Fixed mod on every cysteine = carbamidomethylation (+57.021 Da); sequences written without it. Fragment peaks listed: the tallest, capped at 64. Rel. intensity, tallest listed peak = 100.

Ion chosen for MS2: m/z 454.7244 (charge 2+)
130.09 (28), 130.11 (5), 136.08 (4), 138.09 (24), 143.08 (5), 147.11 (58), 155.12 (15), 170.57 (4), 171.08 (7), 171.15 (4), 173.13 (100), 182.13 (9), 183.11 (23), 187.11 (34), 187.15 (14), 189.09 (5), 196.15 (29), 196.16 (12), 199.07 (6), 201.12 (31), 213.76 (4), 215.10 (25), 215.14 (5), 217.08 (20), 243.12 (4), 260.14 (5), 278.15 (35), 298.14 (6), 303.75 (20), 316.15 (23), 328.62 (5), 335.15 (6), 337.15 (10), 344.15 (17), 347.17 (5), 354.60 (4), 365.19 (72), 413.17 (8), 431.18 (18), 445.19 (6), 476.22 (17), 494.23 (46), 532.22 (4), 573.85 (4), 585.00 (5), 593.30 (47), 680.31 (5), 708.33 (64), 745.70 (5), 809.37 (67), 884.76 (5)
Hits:
- VTDVESMK, 99%
Modified residues: none; Molecular formula: C37H65N9O15S; Intensity explained: 77%; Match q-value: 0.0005; Source protein: Phospholipase B-like (PLBD1, A0A9L0S1D6); Organism: Equus caballus; Neutral mass: 907.434 Da
Peak assignments: 173.13 -> a2, 365.19 -> y3, 809.37 -> y7, 708.33 -> y6, 147.11 -> y1, 593.30 -> y5, 494.23 -> y4, 278.15 -> y2, 187.11 -> DV-28 internal, 201.12 -> b2, 130.09 -> y1-17, 215.10 -> DV internal, 183.11 -> b2-18, 316.15 -> b3, 217.08 -> TD internal, 431.18 -> DVES internal, 476.22 -> y4-18, 344.15 -> DVE internal, 199.07 -> TD-18 internal, 298.14 -> b3-18, 445.19 -> TDVE internal, 260.14 -> y2-18, 189.09 -> TD-28 internal, 347.17 -> y3-18

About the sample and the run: Sample species: Equus caballus. Recorded for this sample: material: dental pulp of cheek tooth; extract: guanidine hydrochloride extract. The proteins underwent trypsin digestion. The instrument was Q Exactive HF.